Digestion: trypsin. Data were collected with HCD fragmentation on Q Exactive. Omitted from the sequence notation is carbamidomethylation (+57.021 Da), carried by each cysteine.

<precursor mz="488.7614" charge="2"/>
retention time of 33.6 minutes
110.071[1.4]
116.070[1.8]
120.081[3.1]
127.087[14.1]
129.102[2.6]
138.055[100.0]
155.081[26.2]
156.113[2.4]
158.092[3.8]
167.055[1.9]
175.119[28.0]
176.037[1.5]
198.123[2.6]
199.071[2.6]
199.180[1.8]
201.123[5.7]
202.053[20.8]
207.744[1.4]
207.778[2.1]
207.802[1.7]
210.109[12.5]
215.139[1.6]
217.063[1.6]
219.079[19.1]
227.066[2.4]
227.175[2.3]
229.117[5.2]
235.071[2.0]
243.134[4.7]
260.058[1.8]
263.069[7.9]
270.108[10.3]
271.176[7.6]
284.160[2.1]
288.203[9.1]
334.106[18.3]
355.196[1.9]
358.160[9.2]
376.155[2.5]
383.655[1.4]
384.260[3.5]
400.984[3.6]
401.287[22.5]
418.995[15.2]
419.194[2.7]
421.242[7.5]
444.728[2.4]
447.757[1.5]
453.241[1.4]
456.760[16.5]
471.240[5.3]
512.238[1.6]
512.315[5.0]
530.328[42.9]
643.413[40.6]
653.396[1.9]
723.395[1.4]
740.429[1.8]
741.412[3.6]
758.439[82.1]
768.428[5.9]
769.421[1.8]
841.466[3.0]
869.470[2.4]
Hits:
- AM(ox)DIELLR (prob. 0.99)
PTMs: oxidation on M2
Chemical formula: C41H73N11O14S
Calculated mass: 975.5059 Da
Mass error: +2.4 ppm
Explained intensity: 64%
Labelled peaks:
ion	m/z
b2-CH4SO	155.081
y1-NH3	158.092
y1	175.119
internal LL-CO	199.180
internal DI-CO	201.123
internal IE-CO	215.139
b2	219.079
internal LL	227.175
internal DI	229.117
internal IE	243.134
internal M(ox)D	263.069
b3-CH4SO	270.108
y2-NH3	271.176
y2	288.203
b3	334.106
internal DIE	358.160
internal M(ox)DI	376.155
y3-NH3	384.260
y3	401.287
y7-CH4SO++	421.242
y7-NH3++	444.728
y7++	453.241
precursor-CH4SO++	456.760
internal DIEL	471.240
b5-CH4SO	512.238
y4-H2O	512.315
y4	530.328
y5	643.413
y6-H2O	740.429
y6-NH3	741.412
y6	758.439